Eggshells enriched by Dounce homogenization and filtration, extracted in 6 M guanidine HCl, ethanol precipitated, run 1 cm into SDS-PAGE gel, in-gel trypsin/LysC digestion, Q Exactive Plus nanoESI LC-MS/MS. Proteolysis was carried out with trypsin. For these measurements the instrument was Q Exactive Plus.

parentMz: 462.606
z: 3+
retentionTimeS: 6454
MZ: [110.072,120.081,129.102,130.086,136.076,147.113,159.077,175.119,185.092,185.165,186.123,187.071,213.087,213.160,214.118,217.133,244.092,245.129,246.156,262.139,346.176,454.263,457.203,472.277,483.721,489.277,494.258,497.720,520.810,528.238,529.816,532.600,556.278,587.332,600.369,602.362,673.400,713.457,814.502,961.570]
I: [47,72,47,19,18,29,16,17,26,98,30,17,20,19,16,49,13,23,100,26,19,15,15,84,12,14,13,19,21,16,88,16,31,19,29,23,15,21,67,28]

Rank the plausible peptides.
VLDPFTIKPIDK 0.99

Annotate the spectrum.
185.165  a2
529.816  y9++
472.277  y4
120.081  imm(F)
814.502  y7
217.133  internal-PF-CO
129.102  y1-H2O
600.369  y5
147.113  y1
961.570  y8
185.092  internal-DP-CO
262.139  y2
245.129  internal-PF
520.810  y9-H2O++
713.457  y6
213.087  internal-DP
130.086  y1-NH3
346.176  internal-PFT
587.332  y10++
213.160  b2
454.263  y4-H2O
Apparently also in the isolation window: NVQDAIADAEQRGEHALKDAR/5 at m/z 462.23, with y1 175.119, b2 214.118, y2 246.156, b4 457.203, y4 489.277, b5 528.238, y5 602.362, y6 673.400